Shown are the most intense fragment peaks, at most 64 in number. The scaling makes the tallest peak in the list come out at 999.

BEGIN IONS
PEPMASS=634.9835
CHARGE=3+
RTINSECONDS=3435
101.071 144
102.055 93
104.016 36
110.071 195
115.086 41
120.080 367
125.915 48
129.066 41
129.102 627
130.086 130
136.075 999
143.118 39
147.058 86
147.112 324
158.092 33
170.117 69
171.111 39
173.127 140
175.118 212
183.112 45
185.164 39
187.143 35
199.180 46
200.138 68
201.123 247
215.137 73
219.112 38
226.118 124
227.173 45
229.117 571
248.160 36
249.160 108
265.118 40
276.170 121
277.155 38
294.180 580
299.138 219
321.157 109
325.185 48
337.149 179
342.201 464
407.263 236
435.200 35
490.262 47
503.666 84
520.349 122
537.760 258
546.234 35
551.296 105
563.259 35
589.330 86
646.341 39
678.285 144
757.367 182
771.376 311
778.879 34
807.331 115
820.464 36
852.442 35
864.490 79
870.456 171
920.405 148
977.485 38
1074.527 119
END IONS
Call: KLEEEQIILEDQNC[Propionamide]K
Estimated confidence: 90%
Modified residues: propionamide on C14; Precursor error: -6.2 ppm; Matched intensity: 25%; Backbone bonds with an ion: 9 of 14; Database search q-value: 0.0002; Protein: Myosin-9 (MYH9, P35579); Location: 975-989; Protein's organism: Homo sapiens; Residues the ladder does not order: K1-Q6
Fragment ions:
101.071	Q immonium
102.055	E immonium
129.102	y1-H2O
130.086	y1-NH3
147.112	y1
321.157	y2
435.200	y3
546.234	y4-NH3
563.259	y4
678.285	y5
757.367	b6
807.331	y6
852.442	b7-H2O
870.456	b7
920.405	y7

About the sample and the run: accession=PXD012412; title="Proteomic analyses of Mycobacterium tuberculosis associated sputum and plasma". Species in the dataset: Mycobacterium tuberculosis and Homo sapiens. Proteins digested by filter-aided sample preparation (FASP) with trypsin; shotgun LC-MS/MS on an Ultimate 3000 nano-LC coupled to a Q Exactive mass spectrometer, data-dependent acquisition. Conditions of this sample: extract: FASP tryptic digest. Cleavage enzyme: trypsin. Fragmentation by HCD; spectra measured on Q Exactive.